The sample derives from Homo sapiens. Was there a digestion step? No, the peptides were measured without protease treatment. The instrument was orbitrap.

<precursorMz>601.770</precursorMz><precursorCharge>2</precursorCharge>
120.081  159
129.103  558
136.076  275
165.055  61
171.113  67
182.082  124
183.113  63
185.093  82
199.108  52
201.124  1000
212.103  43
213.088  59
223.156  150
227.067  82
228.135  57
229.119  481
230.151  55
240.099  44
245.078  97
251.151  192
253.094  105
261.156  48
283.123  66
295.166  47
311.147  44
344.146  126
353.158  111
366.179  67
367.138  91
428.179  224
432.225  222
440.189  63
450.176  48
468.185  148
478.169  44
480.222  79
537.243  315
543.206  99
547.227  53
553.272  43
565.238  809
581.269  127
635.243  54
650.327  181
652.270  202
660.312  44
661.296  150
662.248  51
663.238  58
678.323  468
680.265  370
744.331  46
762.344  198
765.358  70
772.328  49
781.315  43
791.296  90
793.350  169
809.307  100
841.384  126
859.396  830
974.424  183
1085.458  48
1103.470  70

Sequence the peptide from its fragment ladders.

Precursor (2+) at m/z 601.770: neutral mass 1201.525 Da.

Here is the y series, read from the C-terminus and starting from water plus a proton (19.018):
y1 182.082: +163.064 = Y
y2 295.166: +113.084 = L/I
y3 432.225: +137.059 = H
y5 661.296: +229.071 = possibly D + N
y6 762.344: +101.048 = T
y7 859.396: +97.052 = P
y8 974.424: +115.028 = D
y9 1103.470: +129.046 = E
What remains between the final y ion and the whole peptide (MH+)? 99.06 = V

b ions in order from the N-terminus, measured from a proton (1.007):
b2 229.119: +228.112 = possibly D + L/I, or E + V, or M + P
b3 344.146: +115.027 = D

Partial sequence: VEDPT[229.071]HLY. Each L may be isoleucine.

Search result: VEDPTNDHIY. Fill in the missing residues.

- ND: calculated 229.070, observed 229.071
Peptide mass: 1201.525 Da (calculated).

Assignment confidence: 99%
What each peak is: 136.076 Y immonium | 182.082 y1 | 201.124 a2 | 229.119 b2 | 295.166 y2 | 344.146 b3 | 366.179 internal DHI | 367.138 internal NDH | 428.179 internal DPTN | 432.225 y3 | 468.185 internal TNDH | 480.222 internal NDHI | 565.238 internal PTNDH | 661.296 y5 | 678.323 internal PTNDHI | 744.331 y6-H2O | 762.344 y6 | 841.384 y7-H2O | 859.396 y7 | 974.424 y8 | 1085.458 y9-H2O | 1103.470 y9